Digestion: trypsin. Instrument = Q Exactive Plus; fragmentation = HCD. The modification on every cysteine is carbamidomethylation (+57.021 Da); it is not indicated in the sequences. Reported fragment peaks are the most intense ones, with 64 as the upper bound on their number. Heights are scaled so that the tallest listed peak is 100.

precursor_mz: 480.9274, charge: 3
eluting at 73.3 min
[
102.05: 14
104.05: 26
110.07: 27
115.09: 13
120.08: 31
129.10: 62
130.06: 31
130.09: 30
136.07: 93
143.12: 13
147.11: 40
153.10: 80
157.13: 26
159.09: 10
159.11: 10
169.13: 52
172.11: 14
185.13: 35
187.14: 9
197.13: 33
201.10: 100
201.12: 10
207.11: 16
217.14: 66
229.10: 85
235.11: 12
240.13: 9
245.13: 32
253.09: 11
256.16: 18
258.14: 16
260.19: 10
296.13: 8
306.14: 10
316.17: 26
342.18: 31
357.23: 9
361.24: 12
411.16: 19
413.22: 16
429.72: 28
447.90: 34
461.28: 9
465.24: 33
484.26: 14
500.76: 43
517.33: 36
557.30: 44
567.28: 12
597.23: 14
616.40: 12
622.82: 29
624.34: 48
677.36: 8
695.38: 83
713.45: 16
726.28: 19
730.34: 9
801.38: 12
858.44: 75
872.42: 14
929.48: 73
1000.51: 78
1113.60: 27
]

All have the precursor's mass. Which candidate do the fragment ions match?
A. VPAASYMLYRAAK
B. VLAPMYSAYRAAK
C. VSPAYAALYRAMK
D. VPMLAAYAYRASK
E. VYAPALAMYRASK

Answer: D
In terms of matched b and y ions, the counts are 3 for A, 3 for B, 1 for C, 14 for D and 3 for E.

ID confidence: high
Labelled peaks:
201.10	int(PM-CO)
136.07	imm. Y
229.10	int(PM)
695.38	y6
1000.51	y9
858.44	y7
929.48	y8
217.14	int(ML-CO)
129.10	y1-H2O
169.13	a2
624.34	y5
557.30	y10²⁺
500.76	y9²⁺
147.11	y1
185.13	int(LA)
447.90	y12³⁺
465.24	y8²⁺
197.13	b2
245.13	int(ML)
342.18	int(PML)
130.09	y1-NH3
622.82	y11²⁺
429.72	y7²⁺
1113.60	y10
316.17	int(MLA)
157.13	int(LA-CO)
104.05	imm. M
256.16	int(LAA)
207.11	int(AY-CO)
413.22	int(PMLA)
484.26	int(PMLAA)
235.11	int(AY)
306.14	int(AAY)
461.28	y4
677.36	y6-H2O